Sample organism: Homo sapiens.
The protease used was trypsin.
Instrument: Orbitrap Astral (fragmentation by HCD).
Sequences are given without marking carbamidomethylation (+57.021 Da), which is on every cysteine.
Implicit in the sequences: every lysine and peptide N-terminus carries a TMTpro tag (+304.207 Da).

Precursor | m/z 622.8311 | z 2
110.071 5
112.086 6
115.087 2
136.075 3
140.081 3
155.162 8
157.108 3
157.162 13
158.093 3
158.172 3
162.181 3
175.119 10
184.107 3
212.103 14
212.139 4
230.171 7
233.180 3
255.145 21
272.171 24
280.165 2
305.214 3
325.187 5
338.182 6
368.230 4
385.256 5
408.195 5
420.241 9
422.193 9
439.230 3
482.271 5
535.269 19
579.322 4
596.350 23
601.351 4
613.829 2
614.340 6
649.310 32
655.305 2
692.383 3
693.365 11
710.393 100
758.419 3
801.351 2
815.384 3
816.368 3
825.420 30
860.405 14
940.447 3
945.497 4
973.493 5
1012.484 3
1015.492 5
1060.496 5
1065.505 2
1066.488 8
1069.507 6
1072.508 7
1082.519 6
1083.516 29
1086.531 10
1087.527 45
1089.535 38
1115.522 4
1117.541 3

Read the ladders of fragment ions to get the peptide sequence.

Given a precursor m/z of 622.8311 and a charge of 2+, the neutral mass equals 1243.648 Da.

y-ion ladder, read starting at the C-terminus, from H2O plus a proton (19.018):
y1 175.119: +156.101 = R
y2 272.171: +97.052 = P
y3 385.256: +113.085 = L/I
y5 596.350: +211.094 = tentatively N + P, order unknown
y6 710.393: +114.043 = N
y7 825.420: +115.027 = D
Delta mass, final y ion to intact peptide (MH+): 419.23 = D with the terminal +304.21

From the N-terminus, the b series, with one proton (1.007) as its origin:
b1 420.241: +419.234 = D with the terminal +304.21
b2 535.269: +115.028 = D
b3 649.310: +114.041 = N
b5 860.405: +211.095 = tentatively N + P, order unknown
b6 973.493: +113.088 = L/I
From the last b ion up to MH+ less water: 253.15 = tentatively P + R, order unknown

That gives DDN<gap 211.095>LPR; these steps do not settle the rest. Leu and Ile weigh the same, so both are written L.

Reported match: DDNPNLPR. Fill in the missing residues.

PN accounts for the 211.095 gap (calc. 211.096).
The peptide's calculated mass is 1243.648 Da.

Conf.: near certain, 99%
Peak labels:
710.39: y6
649.31: b3
825.42: y7
272.17: y2
596.35: y5
255.15: y2-NH3
535.27: b2
860.41: b5
212.10: int(NP)
693.37: y6-NH3
175.12: y1
420.24: b1
112.09: R-NH3 immonium
482.27: y4-NH3
385.26: y3
973.49: b6
325.19: int(PNL)
368.23: y3-NH3
945.50: a6
579.32: y5-NH3
158.09: y1-NH3
157.11: y1-H2O
439.23: int(NPNL)
305.21: whole tag
184.11: int(NP-CO)
613.83: p-H2O^2+